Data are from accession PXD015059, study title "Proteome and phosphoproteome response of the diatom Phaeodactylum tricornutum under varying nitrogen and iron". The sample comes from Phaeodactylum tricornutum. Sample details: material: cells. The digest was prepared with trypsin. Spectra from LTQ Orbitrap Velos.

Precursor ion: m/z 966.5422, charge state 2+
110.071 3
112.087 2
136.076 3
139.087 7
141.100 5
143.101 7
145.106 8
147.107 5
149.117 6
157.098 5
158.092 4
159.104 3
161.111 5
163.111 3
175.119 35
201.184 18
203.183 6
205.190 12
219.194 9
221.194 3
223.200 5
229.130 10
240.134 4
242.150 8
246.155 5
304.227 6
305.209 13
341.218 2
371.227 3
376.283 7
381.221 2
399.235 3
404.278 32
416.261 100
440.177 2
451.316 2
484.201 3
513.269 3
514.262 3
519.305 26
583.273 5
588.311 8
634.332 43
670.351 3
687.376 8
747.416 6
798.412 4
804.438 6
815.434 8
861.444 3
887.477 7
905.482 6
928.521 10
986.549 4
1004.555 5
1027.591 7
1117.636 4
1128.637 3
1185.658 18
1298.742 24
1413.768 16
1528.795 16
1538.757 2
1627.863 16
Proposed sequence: [iTRAQ8plex]-VDN[Deamidated]IGTVLQVGDGIAR
Match confidence: 99%
PTMs: an iTRAQ 8-plex tag on the N-terminus and deamidation on N3
Molecular formula: C76[13C]7H142N23[15N]O28
Backbone bonds with an ion: 13 of 15
Species: Phaeodactylum tricornutum
Measured neutral mass: 1931.070 Da
Order not fixed by the main ion series: G11-D12, G13-I14
Annotated peaks:
110.071 3 unknown
112.087 2 immonium R-NH3
136.076 3 unknown
139.087 7 unknown
141.100 5 unknown
143.101 7 unknown
145.106 8 unknown
147.107 5 unknown
149.117 6 unknown
157.098 5 int(VG)
158.092 4 y1-NH3
159.104 3 unknown
161.111 5 unknown
163.111 3 unknown
175.119 35 y1
201.184 18 unknown
203.183 6 unknown
205.190 12 unknown
219.194 9 unknown
221.194 3 unknown
223.200 5 unknown
229.130 10 y2-NH3
240.134 4 unknown
242.150 8 int(LQ)
246.155 5 y2
304.227 6 unknown
305.209 13 unknown
341.218 2 int(VLQ)
371.227 3 int(IGTV)
376.283 7 a1
381.221 2 unknown
399.235 3 y4-NH3
404.278 32 b1
416.261 100 y4
440.177 2 unknown
451.316 2 unknown
484.201 3 unknown
513.269 3 unknown
514.262 3 y5-NH3
519.305 26 b2
583.273 5 unknown
588.311 8 y6
634.332 43 b3
670.351 3 y7-NH3
687.376 8 y7
747.416 6 b4
798.412 4 y8-NH3
804.438 6 b5
815.434 8 y8
861.444 3 unknown
887.477 7 b6-H2O
905.482 6 b6
928.521 10 y9
986.549 4 b7-H2O
1004.555 5 b7
1027.591 7 y10
1117.636 4 b8
1128.637 3 y11
1185.658 18 y12
1298.742 24 y13
1413.768 16 y14
1528.795 16 y15
1538.757 2 unknown
1627.863 16 unknown